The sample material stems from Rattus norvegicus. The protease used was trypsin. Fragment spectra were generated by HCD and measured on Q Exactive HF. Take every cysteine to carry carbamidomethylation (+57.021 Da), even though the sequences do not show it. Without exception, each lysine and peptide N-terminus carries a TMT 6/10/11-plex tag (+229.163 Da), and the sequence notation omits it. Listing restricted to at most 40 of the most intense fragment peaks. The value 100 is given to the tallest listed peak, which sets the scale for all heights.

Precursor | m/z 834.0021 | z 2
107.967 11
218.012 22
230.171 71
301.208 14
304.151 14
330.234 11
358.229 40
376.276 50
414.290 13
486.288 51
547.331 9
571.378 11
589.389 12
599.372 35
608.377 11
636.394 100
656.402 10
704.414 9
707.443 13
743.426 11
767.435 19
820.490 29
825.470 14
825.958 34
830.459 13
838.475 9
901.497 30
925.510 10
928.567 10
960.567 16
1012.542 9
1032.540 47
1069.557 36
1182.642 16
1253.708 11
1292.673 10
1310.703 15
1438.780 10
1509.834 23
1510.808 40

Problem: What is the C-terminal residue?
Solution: Lysine, symbol K.

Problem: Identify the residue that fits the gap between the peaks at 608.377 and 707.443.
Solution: Taking the difference yields 99.066, in agreement with valine (V), residue mass 99.068.

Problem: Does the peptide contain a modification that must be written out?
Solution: No reportable modification.

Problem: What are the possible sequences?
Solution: AIGHVIEEGGVK (prob. 99%)

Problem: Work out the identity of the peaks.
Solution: y1 376.28, y4 589.39, y7 960.57, y10 1253.71, b1 301.21, b2 414.29, b4 608.38, b5 707.44, y4-H2O 571.38, y6-NH3 830.46, intact tag 230.17
Likely also present: QQIGSSAMPYK (2+), giving b2 486.29, b3 599.37, y3 636.39, b5 743.43, y4 767.44, y5 838.48, b7 901.50, y6 925.51, y7 1012.54, b8 1032.54, y8 1069.56, y9 1182.64, y10 1310.70